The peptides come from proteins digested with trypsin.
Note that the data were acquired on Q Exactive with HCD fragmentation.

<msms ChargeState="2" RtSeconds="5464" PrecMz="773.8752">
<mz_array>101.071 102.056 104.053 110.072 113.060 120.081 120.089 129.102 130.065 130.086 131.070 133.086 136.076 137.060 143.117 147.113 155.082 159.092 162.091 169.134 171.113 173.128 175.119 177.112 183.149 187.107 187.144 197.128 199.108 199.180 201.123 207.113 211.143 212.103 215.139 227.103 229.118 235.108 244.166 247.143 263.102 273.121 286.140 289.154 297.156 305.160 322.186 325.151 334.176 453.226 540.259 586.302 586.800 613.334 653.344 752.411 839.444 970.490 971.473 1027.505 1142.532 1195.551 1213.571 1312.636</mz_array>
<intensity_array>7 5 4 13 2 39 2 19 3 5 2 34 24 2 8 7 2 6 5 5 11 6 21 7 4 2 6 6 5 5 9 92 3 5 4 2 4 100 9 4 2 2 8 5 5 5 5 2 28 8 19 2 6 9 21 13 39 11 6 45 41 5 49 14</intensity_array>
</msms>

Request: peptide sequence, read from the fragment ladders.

The 2+ precursor at m/z 773.8752 corresponds to a neutral mass of 1545.736 Da.

In the y series, reading runs from the C-terminus and begins at water plus a proton (19.018):
y1 175.119: +156.101 = R
y2 322.186: +147.067 = F
y3 453.226: +131.040 = M
y4 540.259: +87.033 = S
y5 653.344: +113.085 = L/I
y6 752.411: +99.067 = V
y7 839.444: +87.033 = S
y8 970.490: +131.046 = M
y9 1027.505: +57.015 = G
y10 1142.532: +115.027 = D
y11 1213.571: +71.039 = A
y12 1312.636: +99.065 = V
Beyond the last y ion, up to the whole peptide (MH+): 234.11 = a mass that would fit A + Y, or F + S, or H + P

b-ion series, N-terminus onward, starting at 1.007 (a proton):
b2 235.108: +234.101 = a mass that would fit A + Y, or F + S, or H + P
b3 334.176: +99.068 = V

The steps fix [234.101]VADGMSVLSMFR, where a mass stands for residues that they leave open. Mass does not tell L from I, so L stands for either.

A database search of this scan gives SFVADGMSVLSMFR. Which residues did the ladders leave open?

234.101: SF, 234.100 by calculation
Total: 1545.732 Da calculated, 1545.736 Da from the precursor.

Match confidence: 0.99
Peaks accounted for: y1 = 175.12; y2 = 322.19; y3 = 453.23; y4 = 540.26; y5 = 653.34; y6 = 752.41; y7 = 839.44; y8 = 970.49; y9 = 1027.51; y10 = 1142.53; y11 = 1213.57; y12 = 1312.64; b2 = 235.11; b3 = 334.18; y2-NH3 = 305.16; y11-H2O = 1195.55; a2 = 207.11; int. VA-CO = 143.12; int. VA = 171.11; int. LS-CO = 173.13; int. SV = 187.11; int. LS = 201.12; int. FV = 247.14; int. VAD = 286.14; imm M = 104.05; imm F = 120.08